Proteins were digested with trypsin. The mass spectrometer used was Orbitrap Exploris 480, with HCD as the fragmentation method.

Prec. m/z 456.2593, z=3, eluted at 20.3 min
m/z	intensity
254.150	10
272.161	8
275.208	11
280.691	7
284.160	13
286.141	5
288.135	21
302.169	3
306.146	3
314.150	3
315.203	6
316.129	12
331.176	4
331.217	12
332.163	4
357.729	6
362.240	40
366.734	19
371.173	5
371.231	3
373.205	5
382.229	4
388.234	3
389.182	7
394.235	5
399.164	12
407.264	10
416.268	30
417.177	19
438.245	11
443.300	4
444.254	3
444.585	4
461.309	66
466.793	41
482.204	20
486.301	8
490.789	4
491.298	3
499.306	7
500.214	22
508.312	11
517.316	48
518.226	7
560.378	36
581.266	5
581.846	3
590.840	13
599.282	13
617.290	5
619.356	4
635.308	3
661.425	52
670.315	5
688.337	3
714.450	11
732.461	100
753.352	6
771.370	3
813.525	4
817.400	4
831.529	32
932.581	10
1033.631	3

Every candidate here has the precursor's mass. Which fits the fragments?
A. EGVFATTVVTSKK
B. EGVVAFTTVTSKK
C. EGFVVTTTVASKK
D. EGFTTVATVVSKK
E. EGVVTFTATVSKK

Choice D, EGFTTVATVVSKK. Series b and y, matched ions: 7 for A, 5 for B, 6 for C, 17 for D and 6 for E.

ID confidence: near certain
Fragment annotation: 254.150 (int(TVA-H2O)), 272.161 (int(TVA)), 275.208 (y2), 280.691 (y5^2), 284.160 (int(TTV-H2O)), 302.169 (int(TTV)), 306.146 (a3), 315.203 (int(VSK)), 316.129 (b3-H2O), 331.217 (y6^2), 357.729 (y7-H2O^2), 362.240 (y3), 366.734 (y7^2), 371.231 (int(VATV)), 394.235 (y11^3), 407.264 (y8-H2O^2), 416.268 (y8^2), 417.177 (b4-H2O), 443.300 (y4-H2O), 461.309 (y4), 466.793 (y9^2), 508.312 (y10-H2O^2), 517.316 (y10^2), 518.226 (b5-H2O), 560.378 (y5), 581.846 (y11-H2O^2), 617.290 (b6-H2O), 619.356 (y12^2), 635.308 (b6), 661.425 (y6), 688.337 (b7-H2O), 714.450 (y7-H2O), 732.461 (y7), 813.525 (y8-H2O), 831.529 (y8), 932.581 (y9), 1033.631 (y10)